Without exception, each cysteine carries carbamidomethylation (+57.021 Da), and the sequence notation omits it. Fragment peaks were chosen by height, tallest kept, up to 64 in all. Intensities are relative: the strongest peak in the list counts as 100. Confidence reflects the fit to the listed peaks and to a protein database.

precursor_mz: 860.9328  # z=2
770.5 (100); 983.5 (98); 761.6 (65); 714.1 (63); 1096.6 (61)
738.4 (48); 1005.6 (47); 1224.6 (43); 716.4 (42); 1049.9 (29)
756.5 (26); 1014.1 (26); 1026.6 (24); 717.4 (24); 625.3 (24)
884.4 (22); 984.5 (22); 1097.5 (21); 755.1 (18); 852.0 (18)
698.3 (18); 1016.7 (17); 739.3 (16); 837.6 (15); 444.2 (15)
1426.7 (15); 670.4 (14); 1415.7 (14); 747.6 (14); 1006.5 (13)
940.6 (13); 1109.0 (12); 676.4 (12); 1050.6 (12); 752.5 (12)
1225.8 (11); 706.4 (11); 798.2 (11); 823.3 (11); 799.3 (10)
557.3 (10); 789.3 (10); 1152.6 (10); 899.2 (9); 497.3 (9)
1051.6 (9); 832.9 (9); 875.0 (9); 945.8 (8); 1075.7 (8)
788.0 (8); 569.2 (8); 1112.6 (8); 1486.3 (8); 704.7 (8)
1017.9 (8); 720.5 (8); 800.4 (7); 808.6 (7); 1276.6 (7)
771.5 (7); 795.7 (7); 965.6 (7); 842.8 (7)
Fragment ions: 497.3: y_4 | 625.3: y_5 +Q | 738.4: y_6 +L | 1005.6: y_9 +PAV | 1152.6: y_10 +F | 569.2: b_6 | 716.4: b_7 +F | 884.4: b_9 +PA | 983.5: b_10 +V | 1096.6: b_11 +L | 1224.6: b_12 +Q | 1426.7: b_14 +SD | 714.1: b_14++ | 770.5: b_15++ +L | 720.5: y_6-H2O | 808.6: y_15-H2O++ | 698.3: b_7-H2O | 965.6: b_10-H2O | 852.0: precursor-H2O++ | 717.4: b_7 13C | 739.3: y_6 13C | 984.5: b_10 13C | 1006.5: y_9 13C | 1097.5: b_11 13C
Proposed sequence: SSGVHTFPAVLQSDLY (prob. 99%)
Modifications: none; Theoretical neutral mass: 1719.8468 Da; Precursor error: +2.5 ppm; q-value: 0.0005

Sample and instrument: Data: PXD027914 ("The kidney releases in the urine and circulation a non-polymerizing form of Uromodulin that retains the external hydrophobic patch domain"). The biological material was derived from Homo sapiens. Sample conditions: method: Orbitrap Fusion Lumos, chymotrypsin digest, CID. Enzyme used for proteolysis: chymotrypsin. The spectra were recorded with CID fragmentation. Fragment masses are of low resolution, good to about 0.5 m/z.